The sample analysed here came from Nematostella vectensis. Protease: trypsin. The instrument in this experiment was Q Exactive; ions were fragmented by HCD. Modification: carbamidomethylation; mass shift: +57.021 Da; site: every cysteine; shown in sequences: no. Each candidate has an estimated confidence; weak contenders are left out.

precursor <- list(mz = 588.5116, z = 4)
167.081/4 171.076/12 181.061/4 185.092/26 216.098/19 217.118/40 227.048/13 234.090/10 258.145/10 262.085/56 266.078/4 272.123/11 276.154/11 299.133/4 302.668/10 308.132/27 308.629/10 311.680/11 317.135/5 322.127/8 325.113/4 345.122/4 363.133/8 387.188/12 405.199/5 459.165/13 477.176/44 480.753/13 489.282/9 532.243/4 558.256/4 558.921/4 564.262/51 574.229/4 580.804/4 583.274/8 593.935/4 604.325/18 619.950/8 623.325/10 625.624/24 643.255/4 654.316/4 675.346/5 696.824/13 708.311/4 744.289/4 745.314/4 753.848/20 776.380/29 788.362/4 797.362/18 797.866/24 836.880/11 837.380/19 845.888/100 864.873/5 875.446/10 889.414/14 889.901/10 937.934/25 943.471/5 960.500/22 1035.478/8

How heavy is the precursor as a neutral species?
(m/z − 1.00728) × 4 = 2350.017 Da.

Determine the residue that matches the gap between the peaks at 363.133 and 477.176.
gap=114.043; residue=asparagine (N); residue mass=114.043

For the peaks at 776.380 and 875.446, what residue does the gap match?
The gap amounts to 99.066; the matching residue is valine (V) at residue mass 99.068.

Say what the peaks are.
internal-PS-H2O 167.081
internal-PS 185.092
internal-TN 216.098
a2+ 234.090
y2-H2O+ 258.145
b2+ 262.085
internal-SPS 272.123
y2+ 276.154
internal-NPS 299.133
y5++ 302.668
b3-H2O+ 345.122
b3+ 363.133
y3-H2O+ 387.188
y3+ 405.199
b4-H2O+ 459.165
b4+ 477.176
y16+++ 564.262
b5+ 574.229
y5+ 604.325
y18+++ 625.624
b6-H2O+ 643.255
y13++ 696.824
y14++ 753.848
y7+ 776.380
y15-H2O++ 788.362
y15++ 797.362
y15++ M+1 797.866
y16-H2O++ 836.880
y16-NH3++ 837.380
y16++ 845.888
y8+ 875.446
y18++ 937.934
y9+ 1035.478

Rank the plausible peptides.
TCTNPSPSNGGKDCVGDAKEEK (0.99)

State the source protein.
Uncharacterized protein (NEMVEDRAFT_v1g112221, A7SBG9), residues 85 to 106.

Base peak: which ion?
Peak m/z 845.888 -> y16++: the last 16 residues (PSNGGKDCVGDAKEEK), charge 2+.